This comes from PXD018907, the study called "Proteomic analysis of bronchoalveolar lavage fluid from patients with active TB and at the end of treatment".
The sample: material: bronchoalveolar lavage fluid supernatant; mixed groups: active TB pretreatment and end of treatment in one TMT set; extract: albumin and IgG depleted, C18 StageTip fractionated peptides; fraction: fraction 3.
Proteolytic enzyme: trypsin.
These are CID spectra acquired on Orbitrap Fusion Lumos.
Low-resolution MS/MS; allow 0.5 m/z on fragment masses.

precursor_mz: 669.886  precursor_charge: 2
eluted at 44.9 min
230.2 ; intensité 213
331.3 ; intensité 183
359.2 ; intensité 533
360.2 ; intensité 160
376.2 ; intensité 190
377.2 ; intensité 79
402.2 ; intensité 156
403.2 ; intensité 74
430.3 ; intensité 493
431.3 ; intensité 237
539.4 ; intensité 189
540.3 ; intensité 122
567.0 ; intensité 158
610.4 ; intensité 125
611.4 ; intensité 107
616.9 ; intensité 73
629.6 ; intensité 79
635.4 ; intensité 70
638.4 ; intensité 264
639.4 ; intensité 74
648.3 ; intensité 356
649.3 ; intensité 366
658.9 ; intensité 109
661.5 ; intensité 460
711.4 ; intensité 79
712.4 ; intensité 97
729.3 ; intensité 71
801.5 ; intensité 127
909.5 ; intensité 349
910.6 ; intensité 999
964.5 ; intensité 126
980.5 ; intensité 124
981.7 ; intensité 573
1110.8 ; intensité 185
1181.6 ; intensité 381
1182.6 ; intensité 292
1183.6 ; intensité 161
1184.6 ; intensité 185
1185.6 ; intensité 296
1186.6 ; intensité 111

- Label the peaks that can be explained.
  y1: 376.2
y2: 539.4
y3: 610.4
y6: 909.5
y7: 980.5
b1: 359.2
b2: 430.3
b5: 729.3
a1: 331.3
a2: 402.2
b1+i: 360.2

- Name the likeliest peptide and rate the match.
  [+229.1629]-EAPTTAYK[+229.1629] (confidence 0.99)